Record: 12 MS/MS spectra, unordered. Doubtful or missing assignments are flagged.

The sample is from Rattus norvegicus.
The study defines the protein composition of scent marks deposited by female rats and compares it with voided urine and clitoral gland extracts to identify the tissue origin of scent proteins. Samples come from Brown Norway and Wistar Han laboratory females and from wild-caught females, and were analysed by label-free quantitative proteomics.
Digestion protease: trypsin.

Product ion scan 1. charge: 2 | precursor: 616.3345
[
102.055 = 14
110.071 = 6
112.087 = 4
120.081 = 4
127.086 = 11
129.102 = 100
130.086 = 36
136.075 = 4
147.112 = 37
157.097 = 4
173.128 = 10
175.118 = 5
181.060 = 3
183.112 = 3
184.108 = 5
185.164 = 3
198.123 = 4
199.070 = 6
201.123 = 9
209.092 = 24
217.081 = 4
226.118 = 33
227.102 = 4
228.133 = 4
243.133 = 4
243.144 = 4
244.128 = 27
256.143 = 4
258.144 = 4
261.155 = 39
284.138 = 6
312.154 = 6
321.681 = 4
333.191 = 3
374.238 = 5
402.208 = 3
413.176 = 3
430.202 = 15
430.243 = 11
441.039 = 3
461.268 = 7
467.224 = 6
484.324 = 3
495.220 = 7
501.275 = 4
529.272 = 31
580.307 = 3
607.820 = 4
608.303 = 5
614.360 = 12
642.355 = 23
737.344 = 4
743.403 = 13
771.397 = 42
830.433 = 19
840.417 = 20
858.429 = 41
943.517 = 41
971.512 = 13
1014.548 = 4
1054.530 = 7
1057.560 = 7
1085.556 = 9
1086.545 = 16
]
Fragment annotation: y1 +K at 147.112; y2 +N at 261.155; y3 +L at 374.238; y4 +S at 461.268; b3 +RSE[Carbamidomethyl] at 430.202; b4 +V at 529.272; b5 +L at 642.355; b5++ at 321.681; b6 +E at 771.397; b7 +S at 858.429; b8 +L at 971.512; b9 +N at 1085.556; y1-H2O at 129.102; y1-NH3 at 130.086; y2-H2O at 243.144; y2-NH3 at 244.128; b3-NH3 at 413.176; b7-H2O at 840.417; a3 at 402.208; a4 at 501.275; a5 at 614.360; a6 at 743.403; a7 at 830.433; a8 at 943.517; a9 at 1057.560; precursor-NH3++ at 607.820; internal SL-CO at 173.128; internal SL-H2O at 183.112; internal ES-H2O at 199.070; internal SL at 201.123; internal ES at 217.081; internal LN at 228.133; internal LE at 243.133; immonium E at 102.055; immonium R-NH3 at 112.087
Peptide matches:
1. RSE[Carbamidomethyl]VLESLNK (confidence 35%)
2. [Carbamidomethyl]-RSEVLESLNK (confidence 30%)
3. something else (confidence 35%)
Observed mass: 1230.654 Da

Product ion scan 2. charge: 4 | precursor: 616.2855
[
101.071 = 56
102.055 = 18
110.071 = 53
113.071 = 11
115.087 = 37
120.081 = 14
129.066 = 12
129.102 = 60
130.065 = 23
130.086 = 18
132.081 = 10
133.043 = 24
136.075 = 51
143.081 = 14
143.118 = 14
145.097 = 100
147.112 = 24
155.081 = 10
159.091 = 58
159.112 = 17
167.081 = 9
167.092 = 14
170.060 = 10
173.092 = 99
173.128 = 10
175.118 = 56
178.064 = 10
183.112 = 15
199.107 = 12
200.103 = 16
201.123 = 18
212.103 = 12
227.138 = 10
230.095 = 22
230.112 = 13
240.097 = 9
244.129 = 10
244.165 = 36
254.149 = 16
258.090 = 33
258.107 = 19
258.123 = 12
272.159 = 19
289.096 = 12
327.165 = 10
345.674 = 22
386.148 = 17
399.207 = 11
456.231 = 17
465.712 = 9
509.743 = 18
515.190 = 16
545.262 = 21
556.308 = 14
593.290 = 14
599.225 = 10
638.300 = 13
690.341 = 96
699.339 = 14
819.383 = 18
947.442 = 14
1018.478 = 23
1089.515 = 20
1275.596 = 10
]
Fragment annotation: y1 +R at 175.118; y3 +SH[Carbamidomethyl] at 456.231; y4 +H at 593.290; y5 +P at 690.341; y5++ at 345.674; y6 +E at 819.383; y7 +Q at 947.442; y8 +A at 1018.478; y8++ at 509.743; y9 +A at 1089.515; y9++ at 545.262; y10 +W at 1275.596; y10++ at 638.300; b2 +TA at 173.092; b3 +V at 272.159; y7-NH3++ at 465.712; b2-H2O at 155.081; b3-H2O at 254.149; a2 at 145.097; a3 at 244.165; internal AA-CO at 115.087; internal AG at 129.066; internal AA at 143.081; internal VT-CO at 173.128; internal VT-H2O at 183.112; internal TP at 199.107; internal AQ at 200.103; internal VT at 201.123; internal AGT-H2O at 212.103; internal PC[Carbamidomethyl]-CO at 230.095; internal AGT at 230.112; internal QE-H2O at 240.097; internal TAA at 244.129; internal PC[Carbamidomethyl] at 258.090; internal QE at 258.107; internal WA at 258.123; internal C[Carbamidomethyl]Q at 289.096; internal AGTP at 327.165; internal PC[Carbamidomethyl]Q at 386.148; internal PC[Carbamidomethyl]QE at 515.190; immonium Q at 101.071; immonium E at 102.055; immonium H at 110.071; immonium C(cam) at 133.043; immonium W at 159.091
Peptide matches:
1. TAVTAAGTPC[Carbamidomethyl]QEWAAQEPHSH[Carbamidomethyl]R (confidence 40%)
2. TAVTAAGTPC[Carbamidomethyl]QEWAAQEPH[Carbamidomethyl]SHR (confidence 30%)
3. something else (confidence 30%)
Observed mass: 2461.113 Da

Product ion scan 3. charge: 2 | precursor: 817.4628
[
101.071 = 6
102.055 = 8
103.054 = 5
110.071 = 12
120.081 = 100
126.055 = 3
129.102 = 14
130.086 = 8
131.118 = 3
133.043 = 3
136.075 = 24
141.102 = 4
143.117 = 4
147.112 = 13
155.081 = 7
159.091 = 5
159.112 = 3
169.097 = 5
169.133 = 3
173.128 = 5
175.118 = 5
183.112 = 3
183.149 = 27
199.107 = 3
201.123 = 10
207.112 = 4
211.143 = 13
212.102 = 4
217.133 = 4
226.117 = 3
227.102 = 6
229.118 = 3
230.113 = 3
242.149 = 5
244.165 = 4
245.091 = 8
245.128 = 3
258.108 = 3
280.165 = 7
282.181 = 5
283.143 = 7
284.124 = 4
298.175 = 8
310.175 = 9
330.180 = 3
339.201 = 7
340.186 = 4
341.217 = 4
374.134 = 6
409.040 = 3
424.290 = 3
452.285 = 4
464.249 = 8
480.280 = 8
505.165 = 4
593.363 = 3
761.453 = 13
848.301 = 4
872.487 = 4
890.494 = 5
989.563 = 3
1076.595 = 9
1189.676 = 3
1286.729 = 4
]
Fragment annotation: y1 +K at 147.112; y2 +Y at 310.175; y4 +GI at 480.280; y5 +L at 593.363; y7 +PA at 761.453; y8 +E at 890.494; y9 +V at 989.563; y10 +S at 1076.595; y11 +L at 1189.676; y12 +P at 1286.729; b2 +LS at 201.123; y1-H2O at 129.102; y1-NH3 at 130.086; y8-H2O at 872.487; b2-H2O at 183.112; b3-H2O at 330.180; a2 at 173.128; internal PA-CO at 141.102; internal PA at 169.097; internal PL-CO at 183.149; internal EP-CO at 199.107; internal PL at 211.143; internal FP-CO at 217.133; internal EP at 227.102; internal VE at 229.118; internal ALG at 242.149; internal FP at 245.128; internal PLS-H2O at 280.165; internal PAL at 282.181; internal PLS at 298.175; internal PALG at 339.201; internal PALGI at 452.285; immonium E at 102.055; immonium F at 120.081; immonium Y at 136.075
Peptide matches:
1. LSFPLSVEPALGIYK (confidence 99%)
Backbone bonds with an ion: 11 of 14 | Observed mass: 1632.911 Da

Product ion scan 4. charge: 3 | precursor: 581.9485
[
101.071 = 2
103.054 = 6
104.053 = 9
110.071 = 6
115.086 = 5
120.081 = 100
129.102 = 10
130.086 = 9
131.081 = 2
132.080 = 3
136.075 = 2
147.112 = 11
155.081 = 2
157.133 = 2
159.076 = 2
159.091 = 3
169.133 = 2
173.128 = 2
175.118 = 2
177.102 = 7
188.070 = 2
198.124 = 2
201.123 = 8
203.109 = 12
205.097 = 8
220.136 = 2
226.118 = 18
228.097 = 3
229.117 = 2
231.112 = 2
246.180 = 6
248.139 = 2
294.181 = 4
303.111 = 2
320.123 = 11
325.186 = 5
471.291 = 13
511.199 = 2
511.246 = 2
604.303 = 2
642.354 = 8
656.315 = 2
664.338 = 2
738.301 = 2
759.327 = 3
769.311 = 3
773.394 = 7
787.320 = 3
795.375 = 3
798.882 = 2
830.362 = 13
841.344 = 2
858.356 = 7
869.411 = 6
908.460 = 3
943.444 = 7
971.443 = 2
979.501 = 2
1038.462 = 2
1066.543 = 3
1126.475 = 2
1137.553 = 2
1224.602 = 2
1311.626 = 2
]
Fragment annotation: no assignments
Peptide matches: no peptide assigned
Observed mass: 1742.824 Da

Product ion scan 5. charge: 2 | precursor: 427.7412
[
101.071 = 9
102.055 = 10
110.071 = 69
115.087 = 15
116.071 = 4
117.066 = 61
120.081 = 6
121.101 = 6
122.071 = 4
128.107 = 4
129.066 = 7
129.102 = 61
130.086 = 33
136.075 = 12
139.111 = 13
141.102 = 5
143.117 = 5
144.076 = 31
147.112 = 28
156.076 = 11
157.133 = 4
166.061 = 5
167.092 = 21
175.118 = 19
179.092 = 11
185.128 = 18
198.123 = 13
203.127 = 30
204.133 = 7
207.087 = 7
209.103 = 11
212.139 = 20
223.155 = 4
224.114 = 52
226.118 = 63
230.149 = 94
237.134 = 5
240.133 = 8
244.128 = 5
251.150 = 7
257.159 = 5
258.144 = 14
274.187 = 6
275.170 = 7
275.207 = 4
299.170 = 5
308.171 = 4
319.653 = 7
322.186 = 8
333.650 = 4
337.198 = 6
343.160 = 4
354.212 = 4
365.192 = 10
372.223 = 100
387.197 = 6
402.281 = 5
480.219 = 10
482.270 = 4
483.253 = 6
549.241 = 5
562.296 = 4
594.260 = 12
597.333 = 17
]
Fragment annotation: y1 +K at 147.112; y2 +Q at 275.170; y3 +P at 372.223; y5 +PQ at 597.333; y5++ at 299.170; b2 +[Carbamidomethyl]-SL at 258.144; b4 +PQ at 483.253; y1-H2O at 129.102; y1-NH3 at 130.086; y2-H2O at 257.159; y3-H2O at 354.212; y4-H2O at 482.270; b2-H2O at 240.133; b5-H2O at 562.296; a1 at 117.066; a2 at 230.149; immonium Q at 101.071
Peptide matches:
1. [Carbamidomethyl]-SLPQPQK (confidence 55%)
2. something else (confidence 45%)
Observed mass: 853.468 Da

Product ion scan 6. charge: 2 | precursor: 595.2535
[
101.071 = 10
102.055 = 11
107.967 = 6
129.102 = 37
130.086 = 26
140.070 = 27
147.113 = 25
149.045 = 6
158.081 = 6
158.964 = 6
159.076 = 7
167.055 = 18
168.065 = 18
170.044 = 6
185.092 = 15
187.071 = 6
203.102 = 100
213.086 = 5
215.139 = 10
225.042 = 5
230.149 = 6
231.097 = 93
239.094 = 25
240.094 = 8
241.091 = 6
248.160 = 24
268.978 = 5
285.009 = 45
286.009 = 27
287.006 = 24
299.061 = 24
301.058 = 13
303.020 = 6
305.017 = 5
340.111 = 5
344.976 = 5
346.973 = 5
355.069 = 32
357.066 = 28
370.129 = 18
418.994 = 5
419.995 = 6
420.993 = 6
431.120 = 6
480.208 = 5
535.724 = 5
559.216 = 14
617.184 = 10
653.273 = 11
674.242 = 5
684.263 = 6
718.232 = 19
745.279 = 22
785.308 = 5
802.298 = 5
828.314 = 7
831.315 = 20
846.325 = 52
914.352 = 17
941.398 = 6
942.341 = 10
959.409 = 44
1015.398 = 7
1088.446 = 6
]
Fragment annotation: y1 +K at 147.113; y2 +T at 248.160; y4 +C[Carbamidomethyl]E[Cation:Na] at 559.216; y5 +D at 674.242; y6 +A at 745.279; y7 +T at 846.325; y8 +L at 959.409; y8++ at 480.208; y9 +E at 1088.446; b2 +TE at 231.097; b8 at 942.341; y1-H2O at 129.102; y1-NH3 at 130.086; y2-H2O at 230.149; y7-H2O at 828.314; y8-H2O at 941.398; y9-H2O++ at 535.724; b2-H2O at 213.086; a2 at 203.102; a8 at 914.352; internal AD-CO at 159.076; internal AD at 187.071; internal LT at 215.139; immonium E at 102.055
Peptide matches:
1. TELTADC[Carbamidomethyl]ETK with a sodium ion in place of a proton (+21.982 Da) (unlocalised) (confidence 90%)
Observed mass: 1188.492 Da

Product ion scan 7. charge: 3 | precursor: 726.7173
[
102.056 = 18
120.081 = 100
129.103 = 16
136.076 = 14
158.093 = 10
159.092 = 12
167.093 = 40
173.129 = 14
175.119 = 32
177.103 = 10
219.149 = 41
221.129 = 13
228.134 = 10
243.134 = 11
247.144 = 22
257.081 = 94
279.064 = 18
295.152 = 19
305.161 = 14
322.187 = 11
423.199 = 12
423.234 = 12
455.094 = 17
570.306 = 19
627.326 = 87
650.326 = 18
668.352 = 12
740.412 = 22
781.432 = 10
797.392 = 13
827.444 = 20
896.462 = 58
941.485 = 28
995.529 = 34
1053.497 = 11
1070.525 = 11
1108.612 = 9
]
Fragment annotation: y1 +R at 175.119; y2 +F at 322.187; y3 +T at 423.234; y4 +F at 570.306; y5 +G at 627.326; y6 +L at 740.412; y7 +S at 827.444; y8 +N at 941.485; y9 +E at 1070.525; b2 +VF at 247.144; b5 +VQH[Carbamidomethyl] at 668.352; b6 +I at 781.432; b7 +D at 896.462; b8 +V at 995.529; b9 +L at 1108.612; y1-NH3 at 158.093; y2-NH3 at 305.161; y9-NH3 at 1053.497; a2 at 219.149; internal VQ at 228.134; internal LE at 243.134; internal H[Carbamidomethyl]ID at 423.199; immonium E at 102.056; immonium F at 120.081
Peptide matches:
1. VFVQH[Carbamidomethyl]IDVLENSLGFTFR (confidence 65%)
2. [Carbamidomethyl]-VFVQHIDVLENSLGFTFR (confidence 5%)
3. something else (confidence 30%)
Observed mass: 2177.130 Da

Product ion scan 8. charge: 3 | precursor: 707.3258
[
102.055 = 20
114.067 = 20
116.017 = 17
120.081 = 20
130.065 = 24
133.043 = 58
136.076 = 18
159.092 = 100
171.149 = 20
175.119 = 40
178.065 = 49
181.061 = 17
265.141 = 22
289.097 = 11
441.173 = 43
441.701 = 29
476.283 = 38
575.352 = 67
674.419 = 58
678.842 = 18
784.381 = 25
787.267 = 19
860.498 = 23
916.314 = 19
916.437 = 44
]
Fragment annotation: y1 +R at 175.119; y4 +VTT at 476.283; y5 +V at 575.352; y6 +V at 674.419; y7 +W at 860.498; y13++ at 784.381; y15++ +TY at 916.437; b2 +C[Carbamidomethyl]Q at 289.097; b6 at 787.267; b7 +E at 916.314; a1 at 133.043; immonium E at 102.055; immonium Y at 136.076; immonium W at 159.092
Peptide matches:
1. C[Carbamidomethyl]QTYPDEIC[Carbamidomethyl]AWVVVTTR, carrying a sodium ion in place of a proton (+21.982 Da) at an undetermined site (confidence 90%)
Observed mass: 2118.956 Da

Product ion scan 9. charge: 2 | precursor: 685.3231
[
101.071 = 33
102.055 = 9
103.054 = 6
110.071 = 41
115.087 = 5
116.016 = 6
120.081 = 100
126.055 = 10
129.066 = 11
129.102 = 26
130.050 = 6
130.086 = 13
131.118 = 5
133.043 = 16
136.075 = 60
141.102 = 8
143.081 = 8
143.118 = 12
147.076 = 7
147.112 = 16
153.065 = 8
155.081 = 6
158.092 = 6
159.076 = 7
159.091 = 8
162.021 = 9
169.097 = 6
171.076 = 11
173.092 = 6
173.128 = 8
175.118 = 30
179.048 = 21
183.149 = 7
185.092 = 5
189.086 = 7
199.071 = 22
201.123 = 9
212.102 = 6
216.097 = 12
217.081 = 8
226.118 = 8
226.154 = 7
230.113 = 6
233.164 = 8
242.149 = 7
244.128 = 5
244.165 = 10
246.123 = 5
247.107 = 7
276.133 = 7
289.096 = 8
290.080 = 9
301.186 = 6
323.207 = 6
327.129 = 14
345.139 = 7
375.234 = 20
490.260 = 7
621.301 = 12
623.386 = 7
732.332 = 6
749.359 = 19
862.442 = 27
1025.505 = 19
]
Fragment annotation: y1 +R at 175.118; y3 +SL at 375.234; y4 +D at 490.260; y5 +M at 621.301; y7 +LQ at 862.442; y8 +Y at 1025.505; b2 +N[Deamidated]T at 217.081; b3 +Q at 345.139; y1-NH3 at 158.092; b2-H2O at 199.071; b3-H2O at 327.129; a2 at 189.086; immonium Q at 101.071; immonium Y at 136.075
Peptide matches:
1. N[Deamidated]TQYLQMDSLR (confidence 95%)
Backbone bonds with an ion: 7 of 10 | Observed mass: 1368.632 Da

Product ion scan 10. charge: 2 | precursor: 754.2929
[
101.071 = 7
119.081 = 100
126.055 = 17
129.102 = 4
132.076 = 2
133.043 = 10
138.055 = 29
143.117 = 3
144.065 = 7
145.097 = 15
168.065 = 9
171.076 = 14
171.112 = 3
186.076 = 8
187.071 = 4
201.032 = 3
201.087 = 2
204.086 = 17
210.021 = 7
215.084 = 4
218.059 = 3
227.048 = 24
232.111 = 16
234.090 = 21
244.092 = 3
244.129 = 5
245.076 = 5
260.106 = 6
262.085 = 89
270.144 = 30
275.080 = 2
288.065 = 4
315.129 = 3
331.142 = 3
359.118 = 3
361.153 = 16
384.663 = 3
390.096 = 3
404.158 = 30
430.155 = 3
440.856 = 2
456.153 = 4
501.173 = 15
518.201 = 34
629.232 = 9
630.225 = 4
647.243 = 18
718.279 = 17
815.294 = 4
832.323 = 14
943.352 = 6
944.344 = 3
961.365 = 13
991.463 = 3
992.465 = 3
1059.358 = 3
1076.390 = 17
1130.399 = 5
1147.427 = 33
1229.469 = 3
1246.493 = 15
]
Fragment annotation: y2 +D[Dehydrated]K at 244.129; y3 +C[Carbamidomethyl] at 404.158; y4 +N at 518.201; y5 +E at 647.243; y6 +A at 718.279; y7 +N at 832.323; y8 +E at 961.365; y9 +D at 1076.390; y10 +A at 1147.427; y11 +V at 1246.493; b2 +TC[Carbamidomethyl] at 262.085; b3 +V at 361.153; y1-H2O at 129.102; y4-NH3 at 501.173; y5-H2O at 629.232; y7-NH3 at 815.294; y8-H2O at 943.352; y8-NH3 at 944.344; y9-NH3 at 1059.358; y10-NH3 at 1130.399; y11-NH3 at 1229.469; a2 at 234.090; internal VA-CO at 143.117; internal VA at 171.112; internal AD at 187.071; internal AE at 201.087; internal C[Carbamidomethyl]V-CO at 232.111; internal EN at 244.092; internal DE at 245.076; internal C[Carbamidomethyl]V at 260.106; internal NC[Carbamidomethyl] at 275.080; internal ENA at 315.129; internal C[Carbamidomethyl]VA at 331.142; internal DEN at 359.118; internal ADEN at 430.155; immonium C(cam) at 133.043
Peptide matches:
1. TC[Carbamidomethyl]VADENAENC[Carbamidomethyl]D[Dehydrated]K (confidence 90%)
Backbone bonds with an ion: 10 of 12 | Observed mass: 1506.571 Da

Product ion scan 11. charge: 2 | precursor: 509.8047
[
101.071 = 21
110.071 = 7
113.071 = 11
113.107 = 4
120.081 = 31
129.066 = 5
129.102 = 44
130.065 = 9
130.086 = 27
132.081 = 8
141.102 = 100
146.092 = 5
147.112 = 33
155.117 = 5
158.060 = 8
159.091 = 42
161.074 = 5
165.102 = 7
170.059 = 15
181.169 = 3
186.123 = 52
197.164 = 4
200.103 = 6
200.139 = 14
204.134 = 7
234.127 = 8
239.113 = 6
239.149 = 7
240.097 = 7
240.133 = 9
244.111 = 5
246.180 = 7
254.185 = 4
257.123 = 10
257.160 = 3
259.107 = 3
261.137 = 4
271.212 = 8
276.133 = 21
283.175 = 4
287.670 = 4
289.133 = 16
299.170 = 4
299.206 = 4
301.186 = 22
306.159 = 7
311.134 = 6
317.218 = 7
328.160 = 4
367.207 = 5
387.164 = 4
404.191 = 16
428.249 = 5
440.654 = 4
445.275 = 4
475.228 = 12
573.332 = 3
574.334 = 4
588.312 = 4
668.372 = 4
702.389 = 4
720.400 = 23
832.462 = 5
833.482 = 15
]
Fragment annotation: y1 +K at 147.112; y2 +V at 246.180; y3 +A at 317.218; y4 +Q at 445.275; y5 +Q at 573.332; y6 +F at 720.400; y7 +I at 833.482; b1 +[Carbamidomethyl]-K at 186.123; b2 +I at 299.206; b4 +FQ at 574.334; b4++ at 287.670; b5 +Q at 702.389; y1-H2O at 129.102; y1-NH3 at 130.086; y4-NH3 at 428.249; a2 at 271.212; internal QAV at 299.170; internal QQA at 328.160; internal FQQ at 404.191; internal FQQA at 475.228; immonium Q at 101.071; immonium F at 120.081
Peptide matches:
1. [Carbamidomethyl]-KIFQQAVK (confidence 60%)
2. K[Carbamidomethyl]IFQQAVK (confidence 30%)
Observed mass: 1017.595 Da

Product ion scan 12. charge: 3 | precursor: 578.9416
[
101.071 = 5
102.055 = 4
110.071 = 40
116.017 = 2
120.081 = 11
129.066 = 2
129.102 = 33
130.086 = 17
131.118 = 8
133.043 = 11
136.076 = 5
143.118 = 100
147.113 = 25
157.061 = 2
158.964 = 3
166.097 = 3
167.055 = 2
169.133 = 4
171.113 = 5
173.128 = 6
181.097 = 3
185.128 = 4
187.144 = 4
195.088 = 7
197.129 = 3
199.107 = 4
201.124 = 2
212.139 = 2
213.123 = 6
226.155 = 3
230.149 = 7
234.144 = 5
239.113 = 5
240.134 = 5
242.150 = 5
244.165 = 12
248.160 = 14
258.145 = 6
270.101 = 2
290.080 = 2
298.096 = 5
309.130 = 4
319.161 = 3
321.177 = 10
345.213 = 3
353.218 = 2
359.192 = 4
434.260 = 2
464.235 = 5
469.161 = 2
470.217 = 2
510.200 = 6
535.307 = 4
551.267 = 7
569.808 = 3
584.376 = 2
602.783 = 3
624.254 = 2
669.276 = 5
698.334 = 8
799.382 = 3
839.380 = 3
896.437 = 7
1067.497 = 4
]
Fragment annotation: y1 +K at 147.113; y2 +T at 248.160; y4 +SE at 464.235; y5 +S at 551.267; y6 +F at 698.334; y7 +T at 799.382; y8 +P at 896.437; y10 +GN at 1067.497; y11++ +H at 602.783; b1 +[Carbamidomethyl]-I at 171.113; b2 +S at 258.145; b7 at 839.380; y1-H2O at 129.102; y1-NH3 at 130.086; y3-H2O at 359.192; b2-H2O at 240.134; b3-H2O at 353.218; a1 at 143.118; a2 at 230.149; internal SL-CO at 173.128; internal PT-H2O at 181.097; internal HG at 195.088; internal PT at 199.107; internal SL at 201.124; internal C[Carbamidomethyl]H-CO at 270.101; internal C[Carbamidomethyl]H at 298.096; internal HGN at 309.130; internal C[Carbamidomethyl]HGN at 469.161; immonium E at 102.055; immonium H at 110.071; immonium F at 120.081; immonium C(cam) at 133.043
Peptide matches:
1. [Carbamidomethyl]-ISLC[Carbamidomethyl]HGNPTFSSETK (confidence 90%)
Backbone bonds with an ion: 11 of 14 | Observed mass: 1733.803 Da